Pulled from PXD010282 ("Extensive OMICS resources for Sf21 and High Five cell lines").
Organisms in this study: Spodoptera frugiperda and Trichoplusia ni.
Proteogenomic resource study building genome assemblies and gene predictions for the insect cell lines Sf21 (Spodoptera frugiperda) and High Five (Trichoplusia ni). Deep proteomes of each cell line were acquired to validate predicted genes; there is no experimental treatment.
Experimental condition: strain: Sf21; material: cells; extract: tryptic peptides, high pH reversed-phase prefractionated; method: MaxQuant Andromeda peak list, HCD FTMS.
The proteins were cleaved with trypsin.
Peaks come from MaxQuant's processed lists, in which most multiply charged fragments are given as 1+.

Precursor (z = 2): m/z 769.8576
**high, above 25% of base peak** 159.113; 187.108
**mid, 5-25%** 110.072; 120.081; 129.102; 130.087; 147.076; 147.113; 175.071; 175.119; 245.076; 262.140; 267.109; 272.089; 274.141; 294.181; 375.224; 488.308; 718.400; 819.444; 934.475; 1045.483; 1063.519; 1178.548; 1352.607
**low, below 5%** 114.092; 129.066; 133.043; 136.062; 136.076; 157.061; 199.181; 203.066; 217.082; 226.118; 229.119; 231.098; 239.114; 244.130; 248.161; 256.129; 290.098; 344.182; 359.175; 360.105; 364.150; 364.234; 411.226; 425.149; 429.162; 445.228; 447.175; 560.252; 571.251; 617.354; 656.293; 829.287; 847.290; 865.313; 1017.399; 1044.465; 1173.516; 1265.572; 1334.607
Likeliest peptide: SVSSDEDTTEIIDK, 99%
Share of listed intensity explained: 74%; Backbone bonds with an ion: 12 of 13; Observed mass: 1537.701 Da; Residues the ladder does not order: S1-V2
What each peak is:
129.102,y1-H2O
130.087,y1-NH3
147.076,internal SS-CO
147.113,y1
157.061,internal SS-H2O
159.113,a2
175.071,internal SS
187.108,b2
203.066,internal SD
217.082,internal DT
229.119,internal ID
231.098,internal TE
244.130,y2-H2O
245.076,internal DE
256.129,b3-H2O
262.140,y2
272.089,internal SSD-H2O
274.141,b3
290.098,internal SSD
344.182,internal TEI
360.105,internal DED
375.224,y3
445.228,internal TTEI
447.175,internal EDTT
488.308,y4
617.354,y5
718.400,y6
819.444,y7
934.475,y8
1063.519,y9
1178.548,y10
1265.572,y11
1334.607,y12-H2O
1352.607,y12